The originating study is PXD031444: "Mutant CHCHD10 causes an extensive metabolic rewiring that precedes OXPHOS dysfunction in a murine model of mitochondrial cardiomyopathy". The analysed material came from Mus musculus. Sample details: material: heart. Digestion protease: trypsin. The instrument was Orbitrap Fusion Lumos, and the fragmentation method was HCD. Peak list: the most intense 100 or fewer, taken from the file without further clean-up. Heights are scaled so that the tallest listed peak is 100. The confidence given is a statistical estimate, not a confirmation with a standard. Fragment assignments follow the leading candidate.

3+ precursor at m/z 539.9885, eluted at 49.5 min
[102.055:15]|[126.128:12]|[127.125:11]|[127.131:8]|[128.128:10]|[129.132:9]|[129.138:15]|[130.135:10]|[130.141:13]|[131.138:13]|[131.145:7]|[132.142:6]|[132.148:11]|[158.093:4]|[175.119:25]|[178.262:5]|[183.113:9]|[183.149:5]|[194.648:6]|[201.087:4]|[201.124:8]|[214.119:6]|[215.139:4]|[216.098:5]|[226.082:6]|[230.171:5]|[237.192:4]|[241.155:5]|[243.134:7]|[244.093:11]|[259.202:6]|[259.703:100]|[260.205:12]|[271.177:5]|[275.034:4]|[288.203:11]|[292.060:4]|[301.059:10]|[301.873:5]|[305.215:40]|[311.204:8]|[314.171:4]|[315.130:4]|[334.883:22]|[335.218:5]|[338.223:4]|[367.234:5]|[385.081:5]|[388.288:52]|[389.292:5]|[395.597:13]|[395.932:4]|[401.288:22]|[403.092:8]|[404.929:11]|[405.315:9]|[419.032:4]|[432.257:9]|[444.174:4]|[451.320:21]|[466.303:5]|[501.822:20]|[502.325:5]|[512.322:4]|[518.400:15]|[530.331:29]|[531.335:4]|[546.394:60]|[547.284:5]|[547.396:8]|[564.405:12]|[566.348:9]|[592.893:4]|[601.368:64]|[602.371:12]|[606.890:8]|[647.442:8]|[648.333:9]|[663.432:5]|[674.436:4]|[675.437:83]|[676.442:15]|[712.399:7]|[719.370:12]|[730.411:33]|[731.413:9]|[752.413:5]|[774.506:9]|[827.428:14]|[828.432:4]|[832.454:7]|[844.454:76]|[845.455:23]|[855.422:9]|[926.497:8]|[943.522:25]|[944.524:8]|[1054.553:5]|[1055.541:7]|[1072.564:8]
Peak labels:
y1 +R	175.119
y2 +L	288.203
y3 +L	401.288
y4 +E	530.331
y5 +A	601.368
y6 +E	730.411
y7 +N	844.454
y8 +V	943.522
y9 +E	1072.564
b2 +K(tmtpro)L	546.394
b3 +E	675.437
b3++	338.223
b4 +V	774.506
y1-NH3	158.093
y2-NH3	271.177
y4-H2O	512.322
y6-H2O	712.399
y7-NH3	827.428
y8-NH3	926.497
y9-H2O	1054.553
y9-NH3	1055.541
a1	405.315
a2	518.400
a3	647.442
int(EA)	201.087
int(VN)	214.119
int(LE-CO)	215.139
int(NE-CO)	216.098
int(NE-H2O)	226.082
int(LE)	243.134
int(NE)	244.093
int(AEL)	314.171
int(NEA)	315.130
int(NEAE)	444.174
E immonium	102.055
tag ion	305.215
reporter ion	126.128
reporter ion	127.125
reporter ion	127.131
reporter ion	128.128
reporter ion	129.132
reporter ion	129.138
reporter ion	130.135
reporter ion	130.141
reporter ion	131.138
reporter ion	131.145
reporter ion	132.142
reporter ion	132.148
y4 M+1	531.335
b2 M+1	547.396
y5 M+1	602.371
b3 M+1	676.442
y6 M+1	731.413
y7-NH3 M+1	828.432
y7 M+1	845.455
y8 M+1	944.524
Putative peptide: K(tmtpro)LEVNEAELLR (fairly high)
Mods: a TMTpro tag on K1; Molecular formula: C65[13C]7H125N17[15N]2O22; Calculated mass: 1616.9422 Da; Mass error: +0.9 ppm; Cleavages seen: 9 of 10; Protein's organism: Mus musculus; Stretches of unproven order: K1-L2